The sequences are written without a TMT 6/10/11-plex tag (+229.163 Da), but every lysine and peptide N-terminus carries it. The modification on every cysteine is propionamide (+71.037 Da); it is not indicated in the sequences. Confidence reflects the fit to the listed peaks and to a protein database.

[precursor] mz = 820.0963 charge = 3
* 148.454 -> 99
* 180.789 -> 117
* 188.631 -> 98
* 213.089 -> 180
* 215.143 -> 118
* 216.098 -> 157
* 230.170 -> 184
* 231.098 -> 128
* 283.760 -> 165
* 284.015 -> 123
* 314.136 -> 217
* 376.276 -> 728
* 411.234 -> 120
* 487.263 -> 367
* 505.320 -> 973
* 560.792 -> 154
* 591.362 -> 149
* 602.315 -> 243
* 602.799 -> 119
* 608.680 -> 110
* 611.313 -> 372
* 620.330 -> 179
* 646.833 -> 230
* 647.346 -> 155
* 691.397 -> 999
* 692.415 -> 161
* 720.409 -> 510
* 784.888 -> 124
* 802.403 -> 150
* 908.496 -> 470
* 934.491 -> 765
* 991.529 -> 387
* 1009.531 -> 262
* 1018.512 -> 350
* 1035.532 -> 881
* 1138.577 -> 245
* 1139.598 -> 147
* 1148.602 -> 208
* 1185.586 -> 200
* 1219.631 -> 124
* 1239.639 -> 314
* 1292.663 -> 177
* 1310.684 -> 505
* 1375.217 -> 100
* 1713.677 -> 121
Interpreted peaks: int ET-H2O = 213.089; int TN = 216.098; tag ion = 230.170; int ET = 231.098; y1 = 376.276; y2 = 505.320; b3 = 591.362; y3 = 691.397; a4 = 692.415; b4 = 720.409; b6 = 908.496; y5 = 934.491; b7-H2O = 991.529; b7 = 1009.531; y6-NH3 = 1018.512; y6 = 1035.532; b8 = 1138.577; y7 = 1148.602; y8 = 1219.631; b9 = 1239.639; b10-H2O = 1292.663; b10 = 1310.684
Putative peptide: TFLETSTETALTNEWEK (secure, 99%)
Calculated mass: 2457.2681 Da; Mass error: -0.4 ppm; Matched intensity: 70%; From protein: Band 4.1-like protein 3 (Epb41l3, Q9WV92); Observed mass: 2457.267 Da; Order taken from the database: T1-L3, T5-S6, N13-E14

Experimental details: The sample was taken from Mus musculus. Experimental condition: material: brain myelin; mixed conditions: wild type and FA2H knockout at 6, 13 and 17 months. Protein cleavage by trypsin. The experiment used LTQ Orbitrap Velos as its mass spectrometer. The software merged each recognised isotope cluster into one peak at charge 1.